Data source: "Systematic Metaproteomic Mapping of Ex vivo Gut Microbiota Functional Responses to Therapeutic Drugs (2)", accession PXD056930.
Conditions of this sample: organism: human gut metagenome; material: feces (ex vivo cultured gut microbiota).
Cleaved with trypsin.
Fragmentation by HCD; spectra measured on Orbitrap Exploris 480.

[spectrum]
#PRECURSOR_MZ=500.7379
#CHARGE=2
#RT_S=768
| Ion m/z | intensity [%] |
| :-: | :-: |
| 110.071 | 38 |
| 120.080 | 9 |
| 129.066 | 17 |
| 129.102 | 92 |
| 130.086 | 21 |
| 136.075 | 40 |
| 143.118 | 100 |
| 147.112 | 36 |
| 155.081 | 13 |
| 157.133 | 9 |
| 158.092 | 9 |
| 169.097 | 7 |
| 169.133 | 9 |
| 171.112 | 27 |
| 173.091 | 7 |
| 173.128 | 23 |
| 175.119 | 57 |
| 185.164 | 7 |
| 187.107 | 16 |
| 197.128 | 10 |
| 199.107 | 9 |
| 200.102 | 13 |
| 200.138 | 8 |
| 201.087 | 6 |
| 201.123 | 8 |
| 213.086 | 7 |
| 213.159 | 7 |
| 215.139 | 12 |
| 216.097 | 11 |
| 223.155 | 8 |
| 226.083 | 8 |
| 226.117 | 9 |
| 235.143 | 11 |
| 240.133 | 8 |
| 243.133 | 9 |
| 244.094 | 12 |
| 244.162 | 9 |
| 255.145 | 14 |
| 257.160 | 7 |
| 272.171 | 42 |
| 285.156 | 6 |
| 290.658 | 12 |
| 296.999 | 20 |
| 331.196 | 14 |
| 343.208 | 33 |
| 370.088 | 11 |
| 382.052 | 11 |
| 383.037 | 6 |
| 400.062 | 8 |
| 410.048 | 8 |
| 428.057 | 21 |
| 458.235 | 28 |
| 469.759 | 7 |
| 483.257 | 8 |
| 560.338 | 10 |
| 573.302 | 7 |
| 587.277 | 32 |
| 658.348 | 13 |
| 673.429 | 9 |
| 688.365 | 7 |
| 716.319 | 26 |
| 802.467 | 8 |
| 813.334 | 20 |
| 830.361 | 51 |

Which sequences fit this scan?
GLNEEDAPR
ID confidence: very strong
Other candidates: -

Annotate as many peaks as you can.
175.12 (y1), 272.17 (y2), 343.21 (y3), 458.24 (y4), 587.28 (y5), 716.32 (y6), 830.36 (y7), 171.11 (b2), 285.16 (b3), 158.09 (y1-NH3), 255.15 (y2-NH3), 813.33 (y7-NH3), 143.12 (a2), 257.16 (a3)

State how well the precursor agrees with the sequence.
m/z calculated: 500.7383. Resulting error: -0.9 ppm.

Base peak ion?
The ion a2 gives the peak at m/z 143.118; it corresponds to the first 2 residues (GL), charge 1+, minus CO.

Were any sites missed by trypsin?
None.